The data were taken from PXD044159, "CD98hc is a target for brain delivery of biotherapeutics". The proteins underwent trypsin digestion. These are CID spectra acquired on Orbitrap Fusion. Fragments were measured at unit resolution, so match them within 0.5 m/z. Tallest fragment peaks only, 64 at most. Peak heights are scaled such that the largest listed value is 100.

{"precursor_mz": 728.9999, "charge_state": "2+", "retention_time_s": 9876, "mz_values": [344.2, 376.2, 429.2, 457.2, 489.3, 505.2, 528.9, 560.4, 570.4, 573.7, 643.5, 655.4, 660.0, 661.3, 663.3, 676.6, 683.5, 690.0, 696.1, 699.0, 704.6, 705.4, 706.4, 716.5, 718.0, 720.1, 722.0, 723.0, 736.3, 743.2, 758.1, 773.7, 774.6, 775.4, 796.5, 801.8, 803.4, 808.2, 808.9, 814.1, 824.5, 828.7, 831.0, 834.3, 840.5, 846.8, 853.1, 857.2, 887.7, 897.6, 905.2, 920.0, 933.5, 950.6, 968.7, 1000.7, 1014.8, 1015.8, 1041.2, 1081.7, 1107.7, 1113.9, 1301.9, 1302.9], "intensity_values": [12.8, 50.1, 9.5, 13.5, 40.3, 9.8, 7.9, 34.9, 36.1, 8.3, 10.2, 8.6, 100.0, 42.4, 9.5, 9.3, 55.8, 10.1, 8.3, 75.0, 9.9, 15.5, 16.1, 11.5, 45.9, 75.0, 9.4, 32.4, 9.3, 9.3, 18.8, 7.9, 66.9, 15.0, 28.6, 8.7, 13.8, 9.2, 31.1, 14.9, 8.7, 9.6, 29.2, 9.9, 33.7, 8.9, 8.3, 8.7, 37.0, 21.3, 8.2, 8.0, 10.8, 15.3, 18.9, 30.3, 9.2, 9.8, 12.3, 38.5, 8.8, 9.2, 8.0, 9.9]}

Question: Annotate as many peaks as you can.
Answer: 376.2: y1+ +K(+229.16), 489.3: y2+ +I, 560.4: y3+ +A, 661.3: y4+ +T, 774.6: y5+ +L, 887.7: y6+ +I, 1000.7: y7+ +L, 1113.9: y8+ +L, 344.2: b1+ +(+229.16)-N, 457.2: b2+ +L, 570.4: b3+ +L, 683.5: b4+ +I, 796.5: b5+ +L, 897.6: b6+ +T, 968.7: b7+ +A, 1081.7: b8+ +I, 643.5: y4-H2O+, 950.6: b7-H2O+, 720.1: p-H2O++

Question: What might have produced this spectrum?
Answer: (+229.16)-NLLILTAIK(+229.16)
Match probability: 99%
Runners-up: n/a

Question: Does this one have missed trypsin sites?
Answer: No, none.